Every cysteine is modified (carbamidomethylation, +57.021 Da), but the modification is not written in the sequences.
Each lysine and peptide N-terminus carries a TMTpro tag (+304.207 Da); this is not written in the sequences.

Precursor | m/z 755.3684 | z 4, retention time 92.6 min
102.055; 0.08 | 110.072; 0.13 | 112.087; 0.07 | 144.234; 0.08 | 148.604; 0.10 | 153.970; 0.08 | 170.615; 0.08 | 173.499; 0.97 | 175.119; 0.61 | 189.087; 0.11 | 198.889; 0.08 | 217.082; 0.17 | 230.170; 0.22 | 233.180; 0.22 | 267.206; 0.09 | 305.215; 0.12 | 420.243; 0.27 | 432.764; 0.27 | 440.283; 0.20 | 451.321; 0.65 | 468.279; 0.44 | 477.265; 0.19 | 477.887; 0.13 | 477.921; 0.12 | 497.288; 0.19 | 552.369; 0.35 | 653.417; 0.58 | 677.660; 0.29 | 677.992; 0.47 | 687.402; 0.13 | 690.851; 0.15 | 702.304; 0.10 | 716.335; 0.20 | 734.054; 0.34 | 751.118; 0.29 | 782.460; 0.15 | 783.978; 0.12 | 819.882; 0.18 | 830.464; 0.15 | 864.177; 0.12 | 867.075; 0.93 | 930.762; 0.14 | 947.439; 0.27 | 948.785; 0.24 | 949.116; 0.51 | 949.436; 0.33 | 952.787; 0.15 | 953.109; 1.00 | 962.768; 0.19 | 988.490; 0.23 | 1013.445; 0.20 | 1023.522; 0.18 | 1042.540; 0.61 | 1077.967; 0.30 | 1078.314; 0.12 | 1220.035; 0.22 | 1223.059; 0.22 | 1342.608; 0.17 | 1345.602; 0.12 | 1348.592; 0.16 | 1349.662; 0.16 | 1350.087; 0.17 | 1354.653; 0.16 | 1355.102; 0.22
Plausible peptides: {"DGPLGEDSERYDEEEEAAKDR": "fairly confident"}
Calculated monoisotopic mass: 3017.4347 Da
Precursor mass error: +3.2 ppm
Intensity explained: 36%
Backbone bonds with an ion: 9 of 20
Organism: Mus musculus
Observed mass: 3017.444 Da
Assignments: 175.119 y1, 432.764 y5^2+, 497.288 y6^2+, 690.851 y9^2+, 677.660 y14^3+, 1223.059 y18^2+, 867.075 y20^3+, 420.243 b1, 477.265 b2, 687.402 b4, 988.490 b7, 819.882 b12^2+, 1013.445 b15^2+, 1077.967 b16^2+, 948.785 b20^3+, 751.118 precursor-NH3^4+, 102.055 immonium E, 112.087 immonium R-NH3, 305.215 intact tag, 677.992 y14^3+ 13C, 949.116 b20^3+ 13C

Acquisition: This one is from Mus musculus. Digestion was done with trypsin. Tandem mass spectra were obtained on Orbitrap Fusion by means of HCD fragmentation.